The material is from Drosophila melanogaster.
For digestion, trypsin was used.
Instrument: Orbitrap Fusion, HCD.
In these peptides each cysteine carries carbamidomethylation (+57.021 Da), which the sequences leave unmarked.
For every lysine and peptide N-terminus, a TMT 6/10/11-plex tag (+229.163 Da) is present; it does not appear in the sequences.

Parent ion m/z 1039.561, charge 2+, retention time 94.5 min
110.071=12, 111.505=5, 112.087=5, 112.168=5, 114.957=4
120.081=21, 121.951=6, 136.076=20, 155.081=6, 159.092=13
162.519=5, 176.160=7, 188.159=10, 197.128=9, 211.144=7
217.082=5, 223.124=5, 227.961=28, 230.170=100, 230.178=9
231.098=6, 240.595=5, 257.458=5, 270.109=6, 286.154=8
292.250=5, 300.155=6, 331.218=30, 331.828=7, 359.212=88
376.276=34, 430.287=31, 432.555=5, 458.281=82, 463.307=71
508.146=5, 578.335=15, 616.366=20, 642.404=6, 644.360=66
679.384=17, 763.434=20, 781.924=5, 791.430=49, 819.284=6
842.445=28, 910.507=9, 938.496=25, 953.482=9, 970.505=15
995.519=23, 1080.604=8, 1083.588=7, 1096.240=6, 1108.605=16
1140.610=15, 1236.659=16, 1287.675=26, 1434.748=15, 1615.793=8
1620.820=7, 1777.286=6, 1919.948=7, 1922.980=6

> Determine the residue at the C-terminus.
Lysine, K.

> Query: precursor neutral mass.
The expression (m/z − 1.00728) × 2 evaluates to 2077.107 Da.

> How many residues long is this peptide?
13 residues long.

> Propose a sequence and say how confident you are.
EVWFFGLQYTDSK
Estimated confidence: good, 90%
Close rivals: none

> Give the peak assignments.
tag ion = 230.17, b(1) = 359.21, b(2) = 458.28, y(2) = 463.31, b(3) = 644.36, b(4) = 791.43, y(1) = 376.28, a(2) = 430.29, a(1) = 331.22, y(5) = 842.45, y(9) = 1287.68, b(5) = 938.50, b(6) = 995.52, F immonium = 120.08, Y immonium = 136.08, a(3) = 616.37, a(4) = 763.43, y(4) = 679.38, b(8) = 1236.66, b(7) = 1108.61, y(3) = 578.34, y(10) = 1434.75, y(8) = 1140.61, y(6) = 970.51, W immonium = 159.09, a(5) = 910.51, y(6)-NH3 = 953.48, int VW = 286.15, b(11) = 1615.79, a(7) = 1080.60, y(11) = 1620.82, y(7) = 1083.59, int TD = 217.08

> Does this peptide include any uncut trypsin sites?
Missed cleavages: none.